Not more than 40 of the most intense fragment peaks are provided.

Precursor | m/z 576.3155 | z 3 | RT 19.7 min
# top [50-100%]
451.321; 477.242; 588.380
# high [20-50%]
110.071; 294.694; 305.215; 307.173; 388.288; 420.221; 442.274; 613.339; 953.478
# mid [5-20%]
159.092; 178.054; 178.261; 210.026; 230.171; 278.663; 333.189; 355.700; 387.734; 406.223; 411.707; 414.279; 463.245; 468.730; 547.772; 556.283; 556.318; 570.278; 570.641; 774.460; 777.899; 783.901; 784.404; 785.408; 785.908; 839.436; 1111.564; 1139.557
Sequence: [TMTpro]-HNGPENWHK[TMTpro] (99%)
Modifications: a TMTpro tag on the N-terminus and a TMTpro tag on K9 | Calculated monoisotopic mass: 1725.9196 Da | Explained intensity: 78% | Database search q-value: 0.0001 | Order taken from the database: none
Peak identities: immonium H 110.071 | immonium W 159.092 | b2++ 278.663 | y2++ 294.694 | tag ion 305.215 | b3++ 307.173 | b4++ 355.700 | y3++ 387.734 | b5-NH3++ 411.707 | a1+ 414.279 | b5++ 420.221 | b1+ 442.274 | y1+ 451.321 | b6-NH3++ 468.730 | b6++ 477.242 | b2+ 556.318 | b7++ 570.278 | parent-NH3+++ 570.641 | y2+ 588.380 | b3+ 613.339 | y3+ 774.460 | b5+ 839.436 | b6+ 953.478 | a7+ 1111.564 | b7+ 1139.557

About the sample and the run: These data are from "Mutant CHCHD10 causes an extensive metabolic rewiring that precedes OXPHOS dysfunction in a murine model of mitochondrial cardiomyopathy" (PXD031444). Taxonomy: Mus musculus. The sample: material: heart. enzyme=trypsin. Setup: Orbitrap Fusion Lumos, HCD.